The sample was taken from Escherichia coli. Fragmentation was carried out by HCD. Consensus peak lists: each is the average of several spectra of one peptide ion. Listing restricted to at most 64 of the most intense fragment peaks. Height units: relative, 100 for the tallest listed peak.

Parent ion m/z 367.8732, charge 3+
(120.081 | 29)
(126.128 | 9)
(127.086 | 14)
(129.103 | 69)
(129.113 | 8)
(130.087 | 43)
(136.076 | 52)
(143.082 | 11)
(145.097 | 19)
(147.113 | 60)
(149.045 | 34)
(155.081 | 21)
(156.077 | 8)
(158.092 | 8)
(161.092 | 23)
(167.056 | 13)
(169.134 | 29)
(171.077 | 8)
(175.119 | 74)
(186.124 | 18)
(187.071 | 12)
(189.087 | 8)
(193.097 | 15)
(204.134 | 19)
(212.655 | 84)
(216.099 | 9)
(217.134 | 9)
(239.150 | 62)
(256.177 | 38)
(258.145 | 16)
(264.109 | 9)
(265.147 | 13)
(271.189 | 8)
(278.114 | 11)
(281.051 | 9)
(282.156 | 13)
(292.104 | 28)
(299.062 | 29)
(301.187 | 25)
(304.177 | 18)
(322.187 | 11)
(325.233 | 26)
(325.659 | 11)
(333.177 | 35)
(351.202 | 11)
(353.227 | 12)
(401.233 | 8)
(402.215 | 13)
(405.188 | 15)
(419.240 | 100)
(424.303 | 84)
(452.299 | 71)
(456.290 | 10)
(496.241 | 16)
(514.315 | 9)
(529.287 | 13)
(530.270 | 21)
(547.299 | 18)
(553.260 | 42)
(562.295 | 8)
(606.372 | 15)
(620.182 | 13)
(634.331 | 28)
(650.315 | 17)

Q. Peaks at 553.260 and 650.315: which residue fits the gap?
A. It works out to 97.055, which fits proline (P) (residue mass 97.053).

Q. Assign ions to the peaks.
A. 147.11 y1 +K, 333.18 y3 +GE, 496.24 y4 +Y, 553.26 y5 +G, 650.32 y6 +P, 325.66 y6 2+, 256.18 b2 +VR, 353.23 b3 +P, 452.30 b4 +V, 606.37 b6 +PG, 129.10 y1-H2O, 130.09 y1-NH3, 258.15 y2-H2O, 239.15 b2-NH3, 120.08 b2-NH3 2+, 325.23 a3, 424.30 a4, 278.11 GYG internal, 351.20 PVPG internal, 129.11 Imm-R, 136.08 Imm-Y

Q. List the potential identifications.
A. VRPVPGYGEK (99%)

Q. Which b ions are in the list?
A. b2, b3, b4 and b6.

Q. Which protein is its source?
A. Luciferase-like monooxygenase (yhbW, P0ADV5), residues 155 to 164.

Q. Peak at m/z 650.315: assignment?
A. For m/z 650.315, the assignment is y6: the last 6 residues (PGYGEK), charge 1+.

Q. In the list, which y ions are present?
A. y1, y3, y4, y5 and y6.